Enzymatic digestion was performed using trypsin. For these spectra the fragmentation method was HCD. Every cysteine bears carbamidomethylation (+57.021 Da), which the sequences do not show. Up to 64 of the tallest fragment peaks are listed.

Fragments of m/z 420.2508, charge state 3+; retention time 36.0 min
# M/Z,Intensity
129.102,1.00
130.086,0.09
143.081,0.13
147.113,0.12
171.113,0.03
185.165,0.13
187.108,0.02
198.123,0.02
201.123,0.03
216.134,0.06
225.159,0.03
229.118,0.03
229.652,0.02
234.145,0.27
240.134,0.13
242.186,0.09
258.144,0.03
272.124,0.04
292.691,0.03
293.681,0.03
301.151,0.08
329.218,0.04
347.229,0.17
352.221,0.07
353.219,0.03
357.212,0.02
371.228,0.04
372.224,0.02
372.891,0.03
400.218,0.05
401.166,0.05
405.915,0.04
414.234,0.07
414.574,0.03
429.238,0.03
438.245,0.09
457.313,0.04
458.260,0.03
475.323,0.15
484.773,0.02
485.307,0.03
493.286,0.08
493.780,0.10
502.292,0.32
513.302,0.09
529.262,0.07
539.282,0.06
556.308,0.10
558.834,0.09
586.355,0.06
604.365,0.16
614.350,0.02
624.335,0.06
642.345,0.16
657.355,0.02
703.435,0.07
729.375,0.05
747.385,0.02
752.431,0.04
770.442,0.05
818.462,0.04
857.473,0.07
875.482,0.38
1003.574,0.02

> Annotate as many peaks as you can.
ion	m/z
y(1) +K	147.113
y(2) +S	234.145
y(3) +L	347.229
y(4) +K	475.323
y(5) +E	604.365
y(6) +V	703.435
y(6)^2	352.221
y(7) +D	818.462
y(8) +G	875.482
y(8)^2	438.245
y(9) +K	1003.574
y(9)^2	502.292
y(10)^2 +L	558.834
y(10)^3	372.891
b(1) +[Carbamyl]-V	143.081
b(5)	556.308
b(9)^2	513.302
y(1)-H2O	129.102
y(1)-NH3	130.086
y(2)-H2O	216.134
y(3)-H2O	329.218
y(4)-H2O	457.313
y(4)-NH3^2	229.652
y(5)-H2O	586.355
y(5)-H2O^2	293.681
y(8)-H2O	857.473
y(8)-H2O^2	429.238
y(9)-H2O^2	493.286
y(9)-NH3^2	493.780
b(5)-NH3	539.282
p-NH3^3	414.574
int(LS)	201.123
int(VE)	229.118
int(EK-H2O)	240.134
int(LK)	242.186
int(EK)	258.144
int(GDV)	272.124
int(KGD)	301.151
int(EKL-H2O)	353.219
int(VEK)	357.212
int(EKL)	371.228
int(KGDV)	400.218
int(GDVE)	401.166
int(LKGD)	414.234
int(EKLS)	458.260

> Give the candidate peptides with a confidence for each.
[Carbamyl]-VLKGDVEKLSK
ID confidence: 0.99